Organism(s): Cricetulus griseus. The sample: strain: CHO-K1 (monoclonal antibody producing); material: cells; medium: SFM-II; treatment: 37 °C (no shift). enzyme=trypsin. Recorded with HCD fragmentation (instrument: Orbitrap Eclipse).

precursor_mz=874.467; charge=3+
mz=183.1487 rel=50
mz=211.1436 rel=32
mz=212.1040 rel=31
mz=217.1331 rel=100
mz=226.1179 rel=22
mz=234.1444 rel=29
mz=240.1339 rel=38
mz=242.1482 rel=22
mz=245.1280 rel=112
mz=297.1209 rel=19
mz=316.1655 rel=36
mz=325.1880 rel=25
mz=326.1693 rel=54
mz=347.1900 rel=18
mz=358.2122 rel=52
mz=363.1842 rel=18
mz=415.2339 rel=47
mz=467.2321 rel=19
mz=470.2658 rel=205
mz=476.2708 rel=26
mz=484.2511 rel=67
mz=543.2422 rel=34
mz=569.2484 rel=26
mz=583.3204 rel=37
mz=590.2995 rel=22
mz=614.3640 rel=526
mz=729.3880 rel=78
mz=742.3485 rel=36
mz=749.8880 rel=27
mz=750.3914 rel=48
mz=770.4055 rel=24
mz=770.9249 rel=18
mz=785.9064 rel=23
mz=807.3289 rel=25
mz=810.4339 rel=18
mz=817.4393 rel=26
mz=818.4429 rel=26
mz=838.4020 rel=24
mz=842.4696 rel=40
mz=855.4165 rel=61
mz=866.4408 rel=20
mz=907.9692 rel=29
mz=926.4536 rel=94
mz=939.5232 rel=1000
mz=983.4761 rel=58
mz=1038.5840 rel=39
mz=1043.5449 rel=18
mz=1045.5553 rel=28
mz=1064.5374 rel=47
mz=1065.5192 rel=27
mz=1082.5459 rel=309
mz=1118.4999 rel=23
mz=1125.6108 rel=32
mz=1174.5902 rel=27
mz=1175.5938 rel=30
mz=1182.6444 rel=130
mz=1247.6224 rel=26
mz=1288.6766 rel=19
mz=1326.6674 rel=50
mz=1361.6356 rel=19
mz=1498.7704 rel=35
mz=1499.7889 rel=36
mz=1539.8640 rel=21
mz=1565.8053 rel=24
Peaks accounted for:
- 614.3640: y5
- 729.3880: y6
- 842.4696: y7
- 939.5232: y8
- 470.2658: y8^2+
- 1038.5840: y9
- 1125.6108: y10
- 1182.6444: y11
- 1539.8640: y14
- 543.2422: b6
- 855.4165: b9
- 926.4536: b10
- 983.4761: b11
- 1082.5459: b12
- 1326.6674: b14
- 583.3204: y11-NH3^2+
- 838.4020: b9-NH3
- 1064.5374: b12-H2O
- 1065.5192: b12-NH3
- 1565.8053: b17-H2O
- 183.1487: internal-PL-CO
- 211.1436: internal-PL
- 217.1331: internal-PF-CO
- 226.1179: internal-PQ
- 242.1482: internal-QL
- 245.1280: internal-PF
- 325.1880: internal-AGVP
- 326.1693: internal-PLD
- 358.2122: internal-PFL
- 415.2339: internal-PFLG
Proposed peptide: GGGEELAQLAGVPFLGSVPLDPQLTR, very high, 99%
Modified residues: none
Formula: C117H189N31O37
Calculated mass: 2620.3861 Da
Protein: Cytosolic Fe-S cluster assembly factor NUBP2 (NUBP2, A0A8C2N5J4)
Protein positions: 213-238
Precursor neutral mass: 2620.379 Da
Order not shown by the fragments: G1-L6, A7-L9, P13-F14, P22-R26
Likely also present: MTMDTGGIPFAPNLEDINNILESK, charge 3, m/z 874.09; its peaks: y2 234.1444, y3 363.1842, y4 476.2708, y7 817.4393, y9 1045.5553, y10 1174.5902, y13 1498.7704